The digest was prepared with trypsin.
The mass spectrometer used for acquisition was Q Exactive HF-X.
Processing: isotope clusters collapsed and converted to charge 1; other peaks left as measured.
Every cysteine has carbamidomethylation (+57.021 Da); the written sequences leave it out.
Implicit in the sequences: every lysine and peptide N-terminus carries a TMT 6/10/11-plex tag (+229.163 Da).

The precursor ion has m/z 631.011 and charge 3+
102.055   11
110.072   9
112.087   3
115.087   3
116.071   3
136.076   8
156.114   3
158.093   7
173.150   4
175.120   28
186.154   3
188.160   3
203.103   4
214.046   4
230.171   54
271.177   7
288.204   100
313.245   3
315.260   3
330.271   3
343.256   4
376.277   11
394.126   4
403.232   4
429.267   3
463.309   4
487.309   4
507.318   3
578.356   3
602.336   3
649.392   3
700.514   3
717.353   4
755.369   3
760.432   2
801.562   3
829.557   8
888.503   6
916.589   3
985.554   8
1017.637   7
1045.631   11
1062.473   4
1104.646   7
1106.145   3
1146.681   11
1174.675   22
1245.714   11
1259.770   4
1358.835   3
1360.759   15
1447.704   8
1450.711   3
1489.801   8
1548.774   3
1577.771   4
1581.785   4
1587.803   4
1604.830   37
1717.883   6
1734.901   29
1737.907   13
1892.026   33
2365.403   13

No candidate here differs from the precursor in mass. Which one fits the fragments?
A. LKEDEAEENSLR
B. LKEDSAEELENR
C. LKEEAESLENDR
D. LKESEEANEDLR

Option D, LKESEEANEDLR.

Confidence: secure
Ions assigned: y1 +R at 175.120 | y2 +L at 288.204 | y3 +D at 403.232 | y6 +ANE at 717.353 | y9 +SEE at 1062.473 | y11 +KE at 1548.774 | b1 +L at 343.256 | b2 +K at 700.514 | b3 +E at 829.557 | b4 +S at 916.589 | b5 +E at 1045.631 | b6 +E at 1174.675 | b7 +A at 1245.714 | y1-NH3 at 158.093 | y2-NH3 at 271.177 | a1 at 315.260 | a3 at 801.562 | a5 at 1017.637 | a6 at 1146.681 | immonium E at 102.055 | immonium R-NH3 at 112.087 | cleaved tag at 230.171